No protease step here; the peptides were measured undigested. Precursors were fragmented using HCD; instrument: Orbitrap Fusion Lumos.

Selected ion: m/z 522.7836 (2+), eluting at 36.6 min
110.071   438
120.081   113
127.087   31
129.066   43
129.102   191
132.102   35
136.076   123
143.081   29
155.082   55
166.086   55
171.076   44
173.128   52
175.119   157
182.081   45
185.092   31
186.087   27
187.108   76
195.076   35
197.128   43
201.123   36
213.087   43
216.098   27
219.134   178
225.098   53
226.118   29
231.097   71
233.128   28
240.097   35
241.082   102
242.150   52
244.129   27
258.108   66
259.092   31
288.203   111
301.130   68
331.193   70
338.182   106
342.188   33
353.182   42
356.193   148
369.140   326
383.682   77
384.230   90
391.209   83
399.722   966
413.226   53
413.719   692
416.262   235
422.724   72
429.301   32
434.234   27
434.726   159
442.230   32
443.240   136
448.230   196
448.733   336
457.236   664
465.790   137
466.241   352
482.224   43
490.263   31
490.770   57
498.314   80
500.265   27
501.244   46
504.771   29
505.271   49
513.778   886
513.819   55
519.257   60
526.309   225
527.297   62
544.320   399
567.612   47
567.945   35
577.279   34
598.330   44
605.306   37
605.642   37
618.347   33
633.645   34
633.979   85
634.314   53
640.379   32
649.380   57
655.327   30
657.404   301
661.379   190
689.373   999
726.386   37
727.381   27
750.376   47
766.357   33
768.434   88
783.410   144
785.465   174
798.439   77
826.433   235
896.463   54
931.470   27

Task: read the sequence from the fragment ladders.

The precursor sits at m/z 522.7836 with charge 2+, so the neutral mass is 1043.553 Da.

For the y series, read from the C-terminus and start from water plus a proton (19.018):
y1 132.102: +113.084 = L/I
y2 219.134: +87.032 = S
y3 356.193: +137.059 = H
y4 519.257: +163.064 = Y
MH+ - last y ion: 525.30 = a gap that this step does not resolve

b-ion series, N-terminus onward, starting at 1.007 (a proton):
b2 186.087: +185.080 = perhaps A + N, or G + Q (order unknown)
b3 342.188: +156.101 = R
b4 413.226: +71.038 = A
b5 526.309: +113.083 = L/I
b6 689.373: +163.064 = Y
b7 826.433: +137.060 = H
Difference between MH+ less water and the last b ion: 200.12 = perhaps L/I + S, or T + V (order unknown)

The steps fix <gap 185.080>RALYHSL, where a mass stands for residues that they leave open. Any L could be I.

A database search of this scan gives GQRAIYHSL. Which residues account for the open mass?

The gap of 185.080 is GQ, calculated 185.080.
Calculated mass 1043.551 Da; observed 1043.553 Da.

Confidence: very strong, 99%
Fragment annotation:
- 110.071: imm(H)
- 132.102: y1
- 136.076: imm(Y)
- 186.087: b2
- 201.123: y2-18
- 219.134: y2
- 225.098: int HS
- 301.130: int YH
- 338.182: y3-18
- 342.188: b3
- 356.193: y3
- 413.226: b4
- 413.719: b7^2+
- 448.230: b8-18^2+
- 457.236: b8^2+
- 498.314: a5
- 501.244: y4-18
- 513.778: precursor-18^2+
- 519.257: y4
- 526.309: b5
- 661.379: a6
- 689.373: b6
- 798.439: a7
- 826.433: b7